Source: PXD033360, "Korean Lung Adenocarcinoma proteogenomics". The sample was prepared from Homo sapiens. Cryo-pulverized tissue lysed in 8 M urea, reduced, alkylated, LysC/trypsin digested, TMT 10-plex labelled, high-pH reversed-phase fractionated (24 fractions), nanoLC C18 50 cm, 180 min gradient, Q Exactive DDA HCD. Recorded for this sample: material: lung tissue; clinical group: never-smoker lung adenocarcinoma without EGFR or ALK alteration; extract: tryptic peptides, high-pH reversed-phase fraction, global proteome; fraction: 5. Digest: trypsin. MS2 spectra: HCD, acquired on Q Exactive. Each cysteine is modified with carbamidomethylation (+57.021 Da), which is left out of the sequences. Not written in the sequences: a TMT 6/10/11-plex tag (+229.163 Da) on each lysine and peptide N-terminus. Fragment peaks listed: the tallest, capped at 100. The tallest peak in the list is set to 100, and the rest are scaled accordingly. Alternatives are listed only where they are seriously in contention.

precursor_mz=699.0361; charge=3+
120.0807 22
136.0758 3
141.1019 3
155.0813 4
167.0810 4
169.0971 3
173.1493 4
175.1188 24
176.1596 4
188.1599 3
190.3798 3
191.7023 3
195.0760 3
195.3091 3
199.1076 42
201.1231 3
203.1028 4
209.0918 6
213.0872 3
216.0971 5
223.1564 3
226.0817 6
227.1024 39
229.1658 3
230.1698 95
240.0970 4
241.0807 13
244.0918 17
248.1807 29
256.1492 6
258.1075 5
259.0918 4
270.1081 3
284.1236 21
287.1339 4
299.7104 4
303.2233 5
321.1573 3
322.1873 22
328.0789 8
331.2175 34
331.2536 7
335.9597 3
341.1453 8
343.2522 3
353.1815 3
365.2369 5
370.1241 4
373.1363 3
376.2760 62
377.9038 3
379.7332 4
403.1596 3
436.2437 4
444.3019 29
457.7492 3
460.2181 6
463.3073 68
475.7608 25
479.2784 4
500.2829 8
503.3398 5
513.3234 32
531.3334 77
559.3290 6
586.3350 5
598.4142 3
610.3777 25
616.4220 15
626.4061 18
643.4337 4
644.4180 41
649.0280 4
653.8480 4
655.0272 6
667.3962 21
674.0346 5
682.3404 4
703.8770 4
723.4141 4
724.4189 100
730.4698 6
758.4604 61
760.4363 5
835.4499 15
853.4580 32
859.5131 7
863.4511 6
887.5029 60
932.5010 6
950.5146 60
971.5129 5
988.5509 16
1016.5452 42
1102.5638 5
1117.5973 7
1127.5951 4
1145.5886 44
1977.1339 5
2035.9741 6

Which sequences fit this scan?
#1 TLSINEEEPEGGFSK - confident

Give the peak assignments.
724.4189 y5, 230.1698 intact tag, 531.3334 b3, 463.3073 y2, 376.2760 y1, 758.4604 b5, 950.5146 y7, 887.5029 b6, 1145.5886 b8, 199.1076 int. EP-CO, 1016.5452 b7, 644.4180 b4, 227.1024 int. EP, 331.2175 b1, 853.4580 y6, 513.3234 b3-H2O, 444.3019 b2, 475.7608 y7^2+, 610.3777 y3, 120.0807 immonium F, 284.1236 int. PEG, 667.3962 y4, 626.4061 b4-H2O, 244.0918 int. NE, 988.5509 a7, 835.4499 y6-H2O, 616.4220 a4, 241.0807 int. EE-H2O, 341.1453 int. PEGG, 1117.5973 a8, 859.5131 a6, 209.0918 int. EP-H2O, 730.4698 a5, 932.5010 y7-H2O, 226.0817 int. NE-H2O, 216.0971 int. NE-CO, 503.3398 a3, 303.2233 a1, 259.0918 int. EE, 373.1363 int. NEE, 201.1231 int. LS

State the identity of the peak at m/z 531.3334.
It is b3 at m/z 531.3334: the first 3 residues (TLS), charge 1+.

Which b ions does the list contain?
b1, b2, b3, b4, b5, b6, b7 and b8.

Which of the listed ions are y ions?
y1, y2, y3, y4, y5, y6 and y7.

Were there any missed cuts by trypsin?
None were missed.